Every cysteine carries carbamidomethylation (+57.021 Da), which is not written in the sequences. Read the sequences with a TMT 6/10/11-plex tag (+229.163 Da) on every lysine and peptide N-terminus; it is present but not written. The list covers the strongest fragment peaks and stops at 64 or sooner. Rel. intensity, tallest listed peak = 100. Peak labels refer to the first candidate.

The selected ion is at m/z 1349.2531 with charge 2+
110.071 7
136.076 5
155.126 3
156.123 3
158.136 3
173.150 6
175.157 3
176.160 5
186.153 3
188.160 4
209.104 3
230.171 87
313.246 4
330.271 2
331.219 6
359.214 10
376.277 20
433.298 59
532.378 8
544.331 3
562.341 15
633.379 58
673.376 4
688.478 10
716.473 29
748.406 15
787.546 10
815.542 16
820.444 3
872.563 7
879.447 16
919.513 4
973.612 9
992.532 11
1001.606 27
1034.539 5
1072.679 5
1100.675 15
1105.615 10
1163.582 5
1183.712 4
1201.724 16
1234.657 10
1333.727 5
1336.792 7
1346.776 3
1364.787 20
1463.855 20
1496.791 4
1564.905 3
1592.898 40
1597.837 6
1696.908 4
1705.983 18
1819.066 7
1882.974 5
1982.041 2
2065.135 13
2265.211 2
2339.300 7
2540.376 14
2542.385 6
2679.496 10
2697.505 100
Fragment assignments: 376.277 [y1], 433.298 [y2], 562.341 [y3], 633.379 [y4], 748.406 [y5], 879.447 [y6], 992.532 [y7], 1105.615 [y8], 1234.657 [y9], 1333.727 [y10], 1496.791 [y11], 1597.837 [y12], 1696.908 [y13], 1882.974 [y15], 1982.041 [y16], 2339.300 [y17], 359.214 [b1], 716.473 [b2], 815.542 [b3], 872.563 [b4], 1001.606 [b5], 1100.675 [b6], 1201.724 [b7], 1364.787 [b8], 1463.855 [b9], 1592.898 [b10], 1705.983 [b11], 1819.066 [b12], 2065.135 [b14], 2265.211 [b16], 544.331 [y3-H2O], 1183.712 [b7-H2O], 1346.776 [b8-H2O], 331.219 [a1], 688.478 [a2], 787.546 [a3], 973.612 [a5], 1072.679 [a6], 1336.792 [a8], 1564.905 [a10], 2697.505 [precursor], 136.076 [immonium Y], 230.171 [intact tag]
Best candidate: EKVGEVTYVELLMDAEGK [0.99]
Molecular formula: C112[13C]12H204N23[15N]3O37S; Monoisotopic mass: 2696.4915 Da; Precursor error: +0.1 ppm; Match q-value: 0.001; Protein: Heterogeneous nuclear ribonucleoprotein M (HNRNPM, P52272); Residues whose order the peaks leave open: none

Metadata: Species of origin: Homo sapiens. Experimental condition: strain: iPSC line with NKX2-1 GFP and SFTPC tdTomato reporters; material: iPSC-derived alveolar epithelial type 2 cells; genotype: doxycycline-inducible KRAS G12D in AAVS1; extract: whole proteome; tmt mix: doxycycline vs vehicle. Digested with trypsin. Instrument = Q Exactive HF-X. Processing: isotope clusters collapsed and converted to charge 1; other peaks left as measured.